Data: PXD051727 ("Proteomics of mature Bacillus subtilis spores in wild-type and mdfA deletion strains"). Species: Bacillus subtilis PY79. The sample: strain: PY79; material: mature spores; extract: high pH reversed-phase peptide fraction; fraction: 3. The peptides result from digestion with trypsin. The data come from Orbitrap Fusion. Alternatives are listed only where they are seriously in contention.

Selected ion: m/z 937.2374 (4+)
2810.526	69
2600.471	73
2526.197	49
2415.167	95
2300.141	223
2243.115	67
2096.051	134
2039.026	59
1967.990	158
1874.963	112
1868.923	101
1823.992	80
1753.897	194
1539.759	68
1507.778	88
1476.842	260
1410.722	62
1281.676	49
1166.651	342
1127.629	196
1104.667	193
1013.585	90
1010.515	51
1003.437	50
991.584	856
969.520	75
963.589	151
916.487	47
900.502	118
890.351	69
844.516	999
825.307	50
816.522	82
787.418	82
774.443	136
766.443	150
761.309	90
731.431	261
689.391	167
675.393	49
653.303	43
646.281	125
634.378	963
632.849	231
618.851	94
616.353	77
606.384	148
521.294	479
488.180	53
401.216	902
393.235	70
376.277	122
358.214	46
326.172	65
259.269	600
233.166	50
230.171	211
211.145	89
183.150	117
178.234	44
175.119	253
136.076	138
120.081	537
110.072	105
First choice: (+229.16)-YQIPLFIVENGFGAVDTLEEDGK(+229.16)VHDPER
Assignment confidence: 90%
Other candidates: n/a
Mods: a TMT 6/10/11-plex tag on the N-terminus and a TMT 6/10/11-plex tag on K23
Precursor error: -5.3 ppm
Matched intensity: 69%
Bonds covered: 21 of 28
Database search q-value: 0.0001
From protein: Aryl-phospho-beta-D-glucosidase BglA (bglA, P42973)
Protein positions: 369-397
Precursor neutral mass: 3744.920 Da
Ion assignments: y1 at 175.119 | y3 at 401.216 | y5 at 653.303 | y8 at 1166.651 | y9 at 1281.676 | y10 at 1410.722 | y11 at 1539.759 | y13 at 1753.897 | y14 at 1868.923 | y15 at 1967.990 | y16 at 2039.026 | y17 at 2096.051 | y18 at 2243.115 | y19 at 2300.141 | b1 at 393.235 | b2 at 521.294 | b3 at 634.378 | b4 at 731.431 | b5 at 844.516 | b6 at 991.584 | b7 at 1104.667 | y21-17 at 2526.197 | a3 at 606.384 | a5 at 816.522 | a6 at 963.589 | internal IP-28 at 183.150 | internal IP at 211.145 | internal PLF at 358.214 | imm H at 110.072 | imm F at 120.081 | imm Y at 136.076 | tag ion at 230.171
Apparently also in the isolation window: (+229.16)-SALDGNLLNHLVAFENYPLDQELENGSM(+15.99)EDR, charge 4, m/z 937.95; its peaks: b4 at 616.353 | b6 at 787.418 | b7 at 900.502 | b8 at 1013.585 | b9 at 1127.629 | b12 at 1476.842 | b15 at 1823.992